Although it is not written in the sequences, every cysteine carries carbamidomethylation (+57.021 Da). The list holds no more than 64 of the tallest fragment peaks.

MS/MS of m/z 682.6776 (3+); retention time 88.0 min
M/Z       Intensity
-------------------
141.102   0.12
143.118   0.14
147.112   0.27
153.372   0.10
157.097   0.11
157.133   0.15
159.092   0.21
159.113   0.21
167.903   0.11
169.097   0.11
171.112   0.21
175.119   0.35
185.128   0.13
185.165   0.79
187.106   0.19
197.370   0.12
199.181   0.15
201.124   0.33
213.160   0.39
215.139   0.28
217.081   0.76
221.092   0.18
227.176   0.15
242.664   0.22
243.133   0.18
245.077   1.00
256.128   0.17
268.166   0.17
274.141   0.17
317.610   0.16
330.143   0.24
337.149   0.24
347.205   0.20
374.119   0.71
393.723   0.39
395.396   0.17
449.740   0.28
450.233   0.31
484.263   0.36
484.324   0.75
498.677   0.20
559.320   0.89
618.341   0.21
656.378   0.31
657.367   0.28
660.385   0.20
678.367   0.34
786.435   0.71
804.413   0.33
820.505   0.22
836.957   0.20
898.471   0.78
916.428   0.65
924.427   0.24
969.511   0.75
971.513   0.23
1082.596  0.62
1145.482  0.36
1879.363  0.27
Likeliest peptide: DEEFAVSSVLASDVIHATR, high
Mods: none
Monoisotopic mass: 2045.0065 Da
Error: +2.2 ppm
Explained intensity: 35%
From protein: Serine/threonine-protein kinase MRCK beta (Cdc42bpb, Q7TT50)
Protein's organism: Mus musculus
Measured neutral mass: 2045.011 Da
Stretches of unproven order: D1-E2, F4-V6, S7-V9, S12-I15, A17-T18
Ions assigned: 175.119 (y1+), 347.205 (y3+), 484.263 (y4+), 898.471 (y8+), 449.740 (y8++), 969.511 (y9+), 1082.596 (y10+), 678.367 (y13++), 836.957 (y16++), 245.077 (b2+), 374.119 (b3+), 217.081 (a2+), 256.128 (VSS-H2O internal), 274.141 (VSS internal)

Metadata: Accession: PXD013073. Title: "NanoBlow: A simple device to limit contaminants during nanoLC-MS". This sample is of Mus musculus origin. The sample: material: brain tryptic digest; dose: 100 ng peptide injected. The enzyme used for digestion was trypsin. Mass spectrometer: Q Exactive. Fragmentation method: HCD.